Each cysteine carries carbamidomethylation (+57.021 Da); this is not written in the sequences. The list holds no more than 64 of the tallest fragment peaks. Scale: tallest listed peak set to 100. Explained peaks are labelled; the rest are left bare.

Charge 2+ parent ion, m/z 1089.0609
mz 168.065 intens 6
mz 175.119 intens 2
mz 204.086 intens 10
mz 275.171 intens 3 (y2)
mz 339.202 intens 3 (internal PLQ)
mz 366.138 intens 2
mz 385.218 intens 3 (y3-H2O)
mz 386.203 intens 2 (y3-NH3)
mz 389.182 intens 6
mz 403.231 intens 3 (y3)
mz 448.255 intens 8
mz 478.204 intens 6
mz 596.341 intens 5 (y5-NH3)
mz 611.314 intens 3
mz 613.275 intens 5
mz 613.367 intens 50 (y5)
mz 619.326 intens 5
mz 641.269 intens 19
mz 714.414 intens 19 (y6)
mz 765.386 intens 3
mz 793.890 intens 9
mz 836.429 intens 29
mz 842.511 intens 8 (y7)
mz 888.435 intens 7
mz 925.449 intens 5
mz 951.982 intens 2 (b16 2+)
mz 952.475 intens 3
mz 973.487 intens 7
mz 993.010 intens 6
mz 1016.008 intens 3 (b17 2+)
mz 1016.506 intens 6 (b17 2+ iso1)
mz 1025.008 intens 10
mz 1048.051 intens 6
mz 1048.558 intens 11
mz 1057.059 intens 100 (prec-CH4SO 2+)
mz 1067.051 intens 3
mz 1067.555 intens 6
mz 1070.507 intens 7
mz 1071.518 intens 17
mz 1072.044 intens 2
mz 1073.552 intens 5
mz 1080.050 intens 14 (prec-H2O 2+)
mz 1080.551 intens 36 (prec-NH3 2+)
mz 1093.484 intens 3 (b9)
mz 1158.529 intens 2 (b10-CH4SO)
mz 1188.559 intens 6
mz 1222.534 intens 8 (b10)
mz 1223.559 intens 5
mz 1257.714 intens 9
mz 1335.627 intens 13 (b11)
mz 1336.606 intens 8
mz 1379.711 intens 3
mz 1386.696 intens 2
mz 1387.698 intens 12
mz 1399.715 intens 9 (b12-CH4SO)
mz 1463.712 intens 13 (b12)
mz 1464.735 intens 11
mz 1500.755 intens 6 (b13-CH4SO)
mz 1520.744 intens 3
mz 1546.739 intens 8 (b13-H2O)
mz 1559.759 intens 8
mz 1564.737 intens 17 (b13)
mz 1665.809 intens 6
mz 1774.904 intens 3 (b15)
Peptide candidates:
1. IRTEM(+15.99)SETEEIKTPLQQK 0.90
Mass error: +1.2 ppm; Share of listed intensity explained: 55%; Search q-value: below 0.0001; From protein: Calcium-transporting ATPase (100113791, A0A7M7T782); Protein positions: 235-252; Protein's organism: Nasonia vitripennis; Order not fixed by the main ion series: I1-E9, P14-L15

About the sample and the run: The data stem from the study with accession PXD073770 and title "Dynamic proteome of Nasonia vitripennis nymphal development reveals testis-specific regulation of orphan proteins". Sample species: Nasonia vitripennis. Protein digestion was performed with trypsin. The instrument used was Q Exactive HF.